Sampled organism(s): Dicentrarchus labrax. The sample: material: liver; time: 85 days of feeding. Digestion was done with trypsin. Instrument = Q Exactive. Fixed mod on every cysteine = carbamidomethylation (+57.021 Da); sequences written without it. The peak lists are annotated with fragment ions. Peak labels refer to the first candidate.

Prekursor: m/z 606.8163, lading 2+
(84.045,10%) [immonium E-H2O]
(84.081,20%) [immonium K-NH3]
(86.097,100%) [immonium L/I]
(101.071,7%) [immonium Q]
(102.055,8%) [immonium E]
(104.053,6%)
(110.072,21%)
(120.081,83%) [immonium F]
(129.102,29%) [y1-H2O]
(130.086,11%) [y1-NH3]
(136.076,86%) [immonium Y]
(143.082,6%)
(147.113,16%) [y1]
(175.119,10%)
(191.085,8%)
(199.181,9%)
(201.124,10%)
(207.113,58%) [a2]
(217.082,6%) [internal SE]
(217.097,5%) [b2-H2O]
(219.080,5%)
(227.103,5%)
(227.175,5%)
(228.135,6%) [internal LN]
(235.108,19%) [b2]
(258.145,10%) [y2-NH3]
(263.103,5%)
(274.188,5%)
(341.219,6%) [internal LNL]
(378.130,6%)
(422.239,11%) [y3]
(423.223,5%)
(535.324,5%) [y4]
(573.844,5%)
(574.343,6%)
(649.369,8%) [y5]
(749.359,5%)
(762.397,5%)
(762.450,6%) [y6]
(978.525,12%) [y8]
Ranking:
1) AYSELNLFQK - 99%
Modified residues: none; Explained intensity: 81%; Bonds covered: 6 of 9; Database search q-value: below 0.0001; Source protein: Membrane insertase YidC/Oxa/ALB C-terminal domain-containing protein (LOC127364689, A0A8C4DVY6); Location: 268-277; Observed mass: 1211.618 Da; Residues whose order the peaks leave open: A1-Y2, S3-E4, F8-Q9